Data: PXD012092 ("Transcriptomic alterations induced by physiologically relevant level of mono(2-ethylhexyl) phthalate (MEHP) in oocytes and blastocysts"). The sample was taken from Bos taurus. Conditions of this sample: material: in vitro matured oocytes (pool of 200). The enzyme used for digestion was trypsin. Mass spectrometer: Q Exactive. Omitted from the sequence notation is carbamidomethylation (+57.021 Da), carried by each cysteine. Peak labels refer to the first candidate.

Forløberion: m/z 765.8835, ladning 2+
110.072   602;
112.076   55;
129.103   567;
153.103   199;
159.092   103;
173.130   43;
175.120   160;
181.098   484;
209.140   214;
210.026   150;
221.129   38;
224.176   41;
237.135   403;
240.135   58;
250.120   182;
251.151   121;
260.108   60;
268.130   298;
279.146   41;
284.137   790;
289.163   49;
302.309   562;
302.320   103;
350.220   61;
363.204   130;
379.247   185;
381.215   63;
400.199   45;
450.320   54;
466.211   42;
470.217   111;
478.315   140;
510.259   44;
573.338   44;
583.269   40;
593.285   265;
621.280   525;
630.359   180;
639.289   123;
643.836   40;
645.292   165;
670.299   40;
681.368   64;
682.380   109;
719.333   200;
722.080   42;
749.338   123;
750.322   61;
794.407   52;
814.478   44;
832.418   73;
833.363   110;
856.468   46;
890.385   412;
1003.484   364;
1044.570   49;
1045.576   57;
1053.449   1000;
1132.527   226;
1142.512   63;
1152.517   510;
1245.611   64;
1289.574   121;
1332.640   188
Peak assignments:
175.120 → y1 +R
583.269 → y5
670.299 → y6 +S
833.363 → y7 +Y
890.385 → y8 +G
1053.449 → y9 +Y
1152.517 → y10 +V
1289.574 → y11 +H
645.292 → y11++
379.247 → b3 +KIH
478.315 → b4 +V
224.176 → b2-H2O
681.368 → b6-NH3
450.320 → a4
350.220 → int IHV
400.199 → int HVY
110.072 → imm(H)
First choice: KIHVYGYSMGYGR - 99%
Molecular formula: C70H103N19O18S; Calculated monoisotopic mass: 1529.7449 Da; Share of listed intensity explained: 32%; Protein match: 14 kDa phosphohistidine phosphatase (PHPT1, Q32PA4); Protein positions: 87-99; Protein's organism: Bos taurus; Measured neutral mass: 1529.752 Da; Order not shown by the fragments: K1-I2, M9-G12